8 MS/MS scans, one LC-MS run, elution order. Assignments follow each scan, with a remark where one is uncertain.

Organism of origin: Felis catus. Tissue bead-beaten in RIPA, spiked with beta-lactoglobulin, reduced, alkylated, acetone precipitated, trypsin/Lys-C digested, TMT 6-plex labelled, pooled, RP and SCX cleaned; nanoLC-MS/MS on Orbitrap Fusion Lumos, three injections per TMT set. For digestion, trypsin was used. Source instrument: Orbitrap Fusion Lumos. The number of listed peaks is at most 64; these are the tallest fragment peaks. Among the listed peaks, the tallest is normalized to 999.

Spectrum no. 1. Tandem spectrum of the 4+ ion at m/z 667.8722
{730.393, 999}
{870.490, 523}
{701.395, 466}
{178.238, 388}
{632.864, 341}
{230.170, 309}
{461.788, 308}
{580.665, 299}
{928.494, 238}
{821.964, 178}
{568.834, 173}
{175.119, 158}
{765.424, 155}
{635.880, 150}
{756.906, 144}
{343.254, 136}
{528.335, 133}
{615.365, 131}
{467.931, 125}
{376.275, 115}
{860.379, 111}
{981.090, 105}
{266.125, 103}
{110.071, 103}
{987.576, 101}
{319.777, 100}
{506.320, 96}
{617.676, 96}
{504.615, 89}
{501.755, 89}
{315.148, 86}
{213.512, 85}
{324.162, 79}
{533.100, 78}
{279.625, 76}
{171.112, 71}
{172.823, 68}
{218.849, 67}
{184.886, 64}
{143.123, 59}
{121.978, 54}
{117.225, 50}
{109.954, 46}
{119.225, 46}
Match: [TMT6plex]-LGQSDPTPLQHQVDVYQK[TMT6plex]R isolated at M+1 (0.99)
Backbone bonds with an ion: 12 of 18
Species: Felis catus
Annotated peaks: 175.119 y(1), 461.788 y(5)²⁺, 568.834 y(7)²⁺, 632.864 y(8)²⁺, 701.395 y(9)²⁺, 467.931 y(9)³⁺, 765.424 y(10)²⁺, 821.964 y(11)²⁺, 870.490 y(12)²⁺, 580.665 y(12)³⁺, 343.254 b(1), 528.335 b(3), 615.365 b(4), 730.393 b(5), 928.494 b(7), 756.906 y(10)-NH3²⁺, 266.125 int QH, 110.071 imm H, 230.170 intact tag

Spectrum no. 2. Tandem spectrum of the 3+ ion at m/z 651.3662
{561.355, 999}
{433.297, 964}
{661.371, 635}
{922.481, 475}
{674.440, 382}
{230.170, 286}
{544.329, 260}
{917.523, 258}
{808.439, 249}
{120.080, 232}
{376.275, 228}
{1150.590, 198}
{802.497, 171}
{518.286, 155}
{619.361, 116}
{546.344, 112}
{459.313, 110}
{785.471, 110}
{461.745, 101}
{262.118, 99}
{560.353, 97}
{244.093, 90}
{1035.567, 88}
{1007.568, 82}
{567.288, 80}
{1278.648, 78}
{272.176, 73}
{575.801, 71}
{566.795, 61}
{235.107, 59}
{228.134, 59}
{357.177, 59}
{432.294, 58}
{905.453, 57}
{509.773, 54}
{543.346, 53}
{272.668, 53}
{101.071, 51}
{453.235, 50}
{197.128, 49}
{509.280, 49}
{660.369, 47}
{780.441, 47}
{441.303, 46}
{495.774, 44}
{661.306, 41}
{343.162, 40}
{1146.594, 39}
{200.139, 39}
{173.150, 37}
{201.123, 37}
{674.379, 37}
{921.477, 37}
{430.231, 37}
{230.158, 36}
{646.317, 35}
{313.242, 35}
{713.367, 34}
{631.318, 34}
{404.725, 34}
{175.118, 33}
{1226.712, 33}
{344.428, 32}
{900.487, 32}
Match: K[TMT6plex]TSDFNLDQLQGK[TMT6plex] (0.85); or [TMT6plex]-KTSDFNLDQLQGK[TMT6plex] (0.15)
These differ only in where the modification sits.
Backbone bonds with an ion: 11 of 12
Species: Felis catus
Annotated peaks (top candidate): 376.275 y(1), 433.297 y(2), 561.355 y(3), 674.440 y(4), 802.497 y(5), 917.523 y(6), 459.313 b(2), 230.158 b(2)²⁺, 546.344 b(3), 661.371 b(4), 808.439 b(5), 404.725 b(5)²⁺, 922.481 b(6), 461.745 b(6)²⁺, 1035.567 b(7), 518.286 b(7)²⁺, 1150.590 b(8), 575.801 b(8)²⁺, 1278.648 b(9), 543.346 y(3)-H2O, 544.329 y(3)-NH3, 272.668 y(3)-NH3²⁺, 785.471 y(5)-NH3, 441.303 b(2)-H2O, 905.453 b(6)-NH3, 453.235 b(6)-NH3²⁺, 509.280 b(7)-H2O²⁺, 509.773 b(7)-NH3²⁺, 566.795 b(8)-H2O²⁺, 567.288 b(8)-NH3²⁺, 631.318 b(9)-NH3²⁺, 780.441 a(5), 1007.568 a(7), 200.139 int NL-CO, 228.134 int NL, 244.093 int DQ, 262.118 int FN, 343.162 int NLD, 357.177 int LDQ, 101.071 imm Q, 120.080 imm F, 230.170 intact tag

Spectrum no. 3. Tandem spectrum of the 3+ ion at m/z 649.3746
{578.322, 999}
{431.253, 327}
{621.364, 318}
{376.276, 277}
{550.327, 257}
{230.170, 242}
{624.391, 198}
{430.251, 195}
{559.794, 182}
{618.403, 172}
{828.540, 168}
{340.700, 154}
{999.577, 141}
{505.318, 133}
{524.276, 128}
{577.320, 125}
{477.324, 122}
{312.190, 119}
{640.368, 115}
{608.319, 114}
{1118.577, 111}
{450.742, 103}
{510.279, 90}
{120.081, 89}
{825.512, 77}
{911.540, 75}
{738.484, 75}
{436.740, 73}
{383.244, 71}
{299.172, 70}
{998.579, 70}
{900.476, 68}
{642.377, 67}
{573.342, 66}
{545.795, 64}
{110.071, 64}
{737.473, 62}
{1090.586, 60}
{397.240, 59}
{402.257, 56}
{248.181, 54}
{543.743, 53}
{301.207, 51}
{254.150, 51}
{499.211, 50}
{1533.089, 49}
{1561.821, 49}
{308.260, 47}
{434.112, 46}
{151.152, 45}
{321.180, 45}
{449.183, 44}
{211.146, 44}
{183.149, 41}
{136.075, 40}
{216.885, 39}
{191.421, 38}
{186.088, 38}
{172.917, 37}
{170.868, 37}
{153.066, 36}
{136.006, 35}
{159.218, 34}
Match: [TMT6plex]-RQQEQ[Deamidated]FAPILEK[TMT6plex] (0.55); or [TMT6plex]-RQ[Deamidated]QEQFAPILEK[TMT6plex] (0.25); or [TMT6plex]-RQQ[Deamidated]EQFAPILEK[TMT6plex] (0.15)
These differ only in where the modification sits.
Species: Felis catus
Annotated peaks (top candidate): 376.276 y(1), 505.318 y(2), 618.403 y(3), 828.540 y(5), 900.476 b(5), 450.742 b(5)²⁺, 524.276 b(6)²⁺, 1118.577 b(7), 559.794 b(7)²⁺, 608.319 b(8)²⁺, 1090.586 a(7), 120.081 imm F, 230.170 intact tag

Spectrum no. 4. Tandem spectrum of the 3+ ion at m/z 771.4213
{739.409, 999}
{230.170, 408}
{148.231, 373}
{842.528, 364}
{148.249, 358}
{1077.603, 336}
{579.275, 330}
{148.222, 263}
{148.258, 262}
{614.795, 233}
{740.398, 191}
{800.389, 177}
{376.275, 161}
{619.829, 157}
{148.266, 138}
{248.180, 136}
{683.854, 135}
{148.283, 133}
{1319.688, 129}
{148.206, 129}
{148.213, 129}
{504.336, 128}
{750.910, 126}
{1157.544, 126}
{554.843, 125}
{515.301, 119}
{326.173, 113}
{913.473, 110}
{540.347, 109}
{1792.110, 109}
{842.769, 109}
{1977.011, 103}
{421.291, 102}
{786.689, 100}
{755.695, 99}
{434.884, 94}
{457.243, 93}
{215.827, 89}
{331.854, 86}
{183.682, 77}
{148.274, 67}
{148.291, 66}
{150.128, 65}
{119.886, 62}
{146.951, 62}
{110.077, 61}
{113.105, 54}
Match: [TMT6plex]-HSQSMIEDAQLPLQQK[TMT6plex] isolated at M+1 (0.90)
Backbone bonds with an ion: 7 of 15
Species: Felis catus
Annotated peaks: 376.275 y(1), 504.336 y(2), 842.528 y(5), 800.389 b(5), 913.473 b(6), 457.243 b(6)²⁺, 1157.544 b(8), 579.275 b(8)²⁺, 614.795 b(9)²⁺, 326.173 b(4)-H2O²⁺, 230.170 intact tag

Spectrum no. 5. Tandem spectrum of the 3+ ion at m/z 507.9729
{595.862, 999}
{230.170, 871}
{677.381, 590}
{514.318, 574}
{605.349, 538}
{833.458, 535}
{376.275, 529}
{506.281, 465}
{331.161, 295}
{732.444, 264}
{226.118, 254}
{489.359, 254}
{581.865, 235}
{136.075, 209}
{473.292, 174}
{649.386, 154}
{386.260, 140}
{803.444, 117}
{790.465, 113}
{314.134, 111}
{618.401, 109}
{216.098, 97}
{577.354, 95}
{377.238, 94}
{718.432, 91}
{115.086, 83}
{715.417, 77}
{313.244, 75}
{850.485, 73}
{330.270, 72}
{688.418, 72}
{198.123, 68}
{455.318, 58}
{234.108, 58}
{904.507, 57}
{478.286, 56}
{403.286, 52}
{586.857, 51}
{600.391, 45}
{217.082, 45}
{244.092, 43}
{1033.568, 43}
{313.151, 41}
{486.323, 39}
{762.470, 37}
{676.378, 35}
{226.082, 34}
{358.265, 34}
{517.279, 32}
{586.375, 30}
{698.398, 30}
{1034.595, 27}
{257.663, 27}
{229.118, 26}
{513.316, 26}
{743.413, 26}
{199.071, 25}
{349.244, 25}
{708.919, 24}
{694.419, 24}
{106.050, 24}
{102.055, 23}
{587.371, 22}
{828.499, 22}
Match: K[TMT6plex]QTPSDFLK[TMT6plex] (0.45)
Annotated peaks: 376.275 y(1), 489.359 y(2), 486.323 b(2), 587.371 b(3), 517.279 b(7)²⁺, 358.265 y(1)-H2O, 330.270 a(1), 230.170 intact tag

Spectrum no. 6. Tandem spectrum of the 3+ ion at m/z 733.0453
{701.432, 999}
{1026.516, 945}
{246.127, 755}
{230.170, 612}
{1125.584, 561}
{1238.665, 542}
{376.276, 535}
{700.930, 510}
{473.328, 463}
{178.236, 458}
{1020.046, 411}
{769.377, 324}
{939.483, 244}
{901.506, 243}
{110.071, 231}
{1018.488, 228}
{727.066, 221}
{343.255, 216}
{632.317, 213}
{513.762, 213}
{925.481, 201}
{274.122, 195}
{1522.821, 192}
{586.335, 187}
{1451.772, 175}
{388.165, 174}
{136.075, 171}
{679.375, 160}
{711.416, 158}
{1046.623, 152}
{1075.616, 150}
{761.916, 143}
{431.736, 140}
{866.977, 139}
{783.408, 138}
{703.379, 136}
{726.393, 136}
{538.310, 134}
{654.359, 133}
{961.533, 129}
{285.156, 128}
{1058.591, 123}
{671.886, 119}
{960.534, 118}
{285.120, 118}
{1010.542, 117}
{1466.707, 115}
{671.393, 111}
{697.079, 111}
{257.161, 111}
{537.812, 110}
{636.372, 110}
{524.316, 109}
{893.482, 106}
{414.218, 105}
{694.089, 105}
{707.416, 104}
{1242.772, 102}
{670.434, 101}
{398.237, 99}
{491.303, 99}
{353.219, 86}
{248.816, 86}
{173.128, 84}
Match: C[Carbamidomethyl]LNSTVAGGVLVSGLHASMAPR (0.90)
Backbone bonds with an ion: 10 of 21
Species: Felis catus
Annotated peaks: 632.317 y(6), 769.377 y(7), 939.483 y(9), 1026.516 y(10), 513.762 y(10)²⁺, 1125.584 y(11), 1238.665 y(12), 1451.772 y(15), 726.393 y(15)²⁺, 1522.821 y(16), 761.916 y(16)²⁺, 274.122 b(2), 388.165 b(3), 783.408 b(16)²⁺, 1010.542 y(21)-NH3²⁺, 246.127 a(2), 285.156 int VAGG, 110.071 imm H

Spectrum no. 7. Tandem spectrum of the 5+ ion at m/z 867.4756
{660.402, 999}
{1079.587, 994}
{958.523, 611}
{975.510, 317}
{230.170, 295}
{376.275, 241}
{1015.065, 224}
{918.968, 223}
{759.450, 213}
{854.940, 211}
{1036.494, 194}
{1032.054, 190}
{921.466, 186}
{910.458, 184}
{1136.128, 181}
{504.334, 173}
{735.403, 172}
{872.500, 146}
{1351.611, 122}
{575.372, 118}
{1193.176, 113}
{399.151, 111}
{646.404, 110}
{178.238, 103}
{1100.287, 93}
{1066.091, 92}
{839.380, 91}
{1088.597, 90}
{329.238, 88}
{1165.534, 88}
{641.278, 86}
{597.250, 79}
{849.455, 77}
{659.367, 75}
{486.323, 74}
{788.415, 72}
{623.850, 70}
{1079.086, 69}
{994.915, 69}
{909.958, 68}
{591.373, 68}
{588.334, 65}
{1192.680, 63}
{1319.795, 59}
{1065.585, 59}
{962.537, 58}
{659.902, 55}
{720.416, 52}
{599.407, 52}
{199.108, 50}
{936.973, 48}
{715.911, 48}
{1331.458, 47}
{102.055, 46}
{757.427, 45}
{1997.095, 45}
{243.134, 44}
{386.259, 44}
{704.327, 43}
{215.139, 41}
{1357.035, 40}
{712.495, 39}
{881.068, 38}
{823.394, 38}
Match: [TMT6plex]-VYVEELK[TMT6plex]PTPEGDLEILLQK[TMT6plex]WEN[Deamidated]GEC[Carbamidomethyl]AQK[TMT6plex] (0.99)
Backbone bonds with an ion: 23 of 28
Species: Bos taurus
Annotated peaks: 376.275 y(1), 504.334 y(2), 575.372 y(3), 735.403 y(4), 921.466 y(6), 1036.494 y(7), 1165.534 y(8), 1351.611 y(9), 854.940 y(10)²⁺, 918.968 y(11)²⁺, 975.510 y(12)²⁺, 1032.054 y(13)²⁺, 1088.597 y(14)²⁺, 329.238 b(1), 591.373 b(3), 720.416 b(4), 849.455 b(5), 962.537 b(6), 1319.795 b(7), 660.402 b(7)²⁺, 759.450 b(9)²⁺, 872.500 b(11)²⁺, 958.523 b(13)²⁺, 1015.065 b(14)²⁺, 1079.587 b(15)²⁺, 1136.128 b(16)²⁺, 1192.680 b(17)²⁺, 994.915 b(20)³⁺, 486.323 y(2)-H2O, 909.958 y(11)-H2O²⁺, 910.458 y(11)-NH3²⁺, 199.108 int PT, 215.139 int EL-CO, 243.134 int EL, 399.151 int PEGD, 597.250 int PTPEGD, 599.407 int LQK[TMT6plex], 641.278 int PEGDLE, 712.495 int LLQK[TMT6plex], 788.415 int K[TMT6plex]WEN[Deamidated], 102.055 imm E, 230.170 intact tag, 1193.176 b(17)²⁺+i

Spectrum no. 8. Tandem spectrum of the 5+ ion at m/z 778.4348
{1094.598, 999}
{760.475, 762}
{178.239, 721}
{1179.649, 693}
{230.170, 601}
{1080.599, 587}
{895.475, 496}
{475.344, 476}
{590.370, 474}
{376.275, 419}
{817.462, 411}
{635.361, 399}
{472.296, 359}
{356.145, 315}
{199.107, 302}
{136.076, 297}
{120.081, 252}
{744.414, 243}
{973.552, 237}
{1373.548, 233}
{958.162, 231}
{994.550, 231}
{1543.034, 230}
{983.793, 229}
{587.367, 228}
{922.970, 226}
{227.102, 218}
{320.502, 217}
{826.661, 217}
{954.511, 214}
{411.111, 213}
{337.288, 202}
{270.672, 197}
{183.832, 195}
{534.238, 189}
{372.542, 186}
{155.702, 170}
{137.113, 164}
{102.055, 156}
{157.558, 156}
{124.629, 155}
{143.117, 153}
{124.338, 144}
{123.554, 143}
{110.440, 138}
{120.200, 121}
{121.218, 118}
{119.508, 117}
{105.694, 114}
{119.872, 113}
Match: [TMT6plex]-EIYPYVIQELRPTLNELGISTPEELGLDK[TMT6plex]V isolated at M+1 (0.90)
Backbone bonds with an ion: 10 of 29
Species: Felis catus
Annotated peaks: 475.344 y(2), 590.370 y(3), 760.475 y(5), 472.296 b(2), 635.361 b(3), 895.475 b(5), 994.550 b(6), 817.462 b(11)²⁺, 1094.598 b(16)²⁺, 1179.649 b(18)²⁺, 356.145 int PEE, 102.055 imm E, 136.076 imm Y, 230.170 intact tag